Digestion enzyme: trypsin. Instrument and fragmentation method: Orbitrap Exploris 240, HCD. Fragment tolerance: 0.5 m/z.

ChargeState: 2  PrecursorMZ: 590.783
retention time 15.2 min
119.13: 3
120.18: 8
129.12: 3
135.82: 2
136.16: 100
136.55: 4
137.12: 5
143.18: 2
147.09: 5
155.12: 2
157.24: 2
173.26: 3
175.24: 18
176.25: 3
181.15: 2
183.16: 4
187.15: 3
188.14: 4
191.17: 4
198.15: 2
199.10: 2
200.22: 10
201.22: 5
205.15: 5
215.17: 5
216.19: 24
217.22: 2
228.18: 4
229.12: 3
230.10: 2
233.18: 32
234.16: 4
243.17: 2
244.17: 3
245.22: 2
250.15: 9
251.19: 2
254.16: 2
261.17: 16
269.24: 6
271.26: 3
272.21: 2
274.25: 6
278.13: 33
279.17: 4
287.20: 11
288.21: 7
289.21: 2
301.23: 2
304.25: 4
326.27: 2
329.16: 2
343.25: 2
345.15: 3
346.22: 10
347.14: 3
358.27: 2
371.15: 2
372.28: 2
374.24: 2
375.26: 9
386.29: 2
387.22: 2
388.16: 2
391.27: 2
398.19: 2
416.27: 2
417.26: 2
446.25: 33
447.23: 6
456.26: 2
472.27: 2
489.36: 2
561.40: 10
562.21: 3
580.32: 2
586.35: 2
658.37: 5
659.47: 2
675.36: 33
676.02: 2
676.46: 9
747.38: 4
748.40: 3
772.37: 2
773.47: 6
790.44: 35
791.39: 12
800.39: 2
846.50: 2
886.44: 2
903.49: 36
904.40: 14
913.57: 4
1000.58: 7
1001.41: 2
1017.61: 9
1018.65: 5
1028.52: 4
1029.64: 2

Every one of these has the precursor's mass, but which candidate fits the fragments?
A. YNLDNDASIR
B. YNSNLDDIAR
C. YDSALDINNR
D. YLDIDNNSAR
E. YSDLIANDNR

Answer: A
Matched ions (b and y): 11 for A, 4 for B, 5 for C, 6 for D and 4 for E.

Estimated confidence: 0.99
Assignments: 175.24 y1; 250.15 a2; 261.17 b2-NH3; 271.26 y2-NH3; 278.13 b2; 288.21 y2; 358.27 y3-NH3; 375.26 y3; 446.25 y4; 447.23 y4 isotope; 561.40 y5; 562.21 y5 isotope; 658.37 y6-NH3; 659.47 y6-NH3 isotope; 675.36 y6; 772.37 y7-H2O; 790.44 y7; 791.39 y7 isotope; 903.49 y8; 904.40 y8 isotope; 1000.58 y9-NH3; 1001.41 y9-NH3 isotope; 1017.61 y9; 1018.65 y9 isotope